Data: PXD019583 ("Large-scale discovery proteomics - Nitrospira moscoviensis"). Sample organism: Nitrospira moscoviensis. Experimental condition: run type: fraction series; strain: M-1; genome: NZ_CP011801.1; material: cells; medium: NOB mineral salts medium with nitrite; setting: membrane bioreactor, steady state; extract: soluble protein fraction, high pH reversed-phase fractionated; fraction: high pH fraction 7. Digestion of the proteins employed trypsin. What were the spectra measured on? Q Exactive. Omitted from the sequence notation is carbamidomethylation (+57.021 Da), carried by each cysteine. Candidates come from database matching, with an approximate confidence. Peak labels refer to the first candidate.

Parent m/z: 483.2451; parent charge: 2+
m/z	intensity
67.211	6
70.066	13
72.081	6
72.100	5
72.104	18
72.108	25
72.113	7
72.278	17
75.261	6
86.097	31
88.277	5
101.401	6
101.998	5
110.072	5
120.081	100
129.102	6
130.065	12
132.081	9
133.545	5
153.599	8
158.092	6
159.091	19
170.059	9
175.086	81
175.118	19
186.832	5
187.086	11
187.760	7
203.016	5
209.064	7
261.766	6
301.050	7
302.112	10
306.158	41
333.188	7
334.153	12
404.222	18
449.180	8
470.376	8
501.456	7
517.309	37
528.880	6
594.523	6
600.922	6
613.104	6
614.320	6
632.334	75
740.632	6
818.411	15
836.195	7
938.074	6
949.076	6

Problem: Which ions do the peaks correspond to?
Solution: F immonium at 120.081; y6 at 632.334; a2 at 306.158; y5 at 517.309; L/I immonium at 86.097; W immonium at 159.091; y1 at 175.118; y4 at 404.222; y7 at 818.411; b2 at 334.153; WD internal at 302.112; b3 at 449.180; y3 at 333.188; y1-NH3 at 158.092; y6-H2O at 614.320

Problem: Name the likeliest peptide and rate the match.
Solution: FWDLATGR [high, 99%]

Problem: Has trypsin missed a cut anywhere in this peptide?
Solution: The peptide contains none.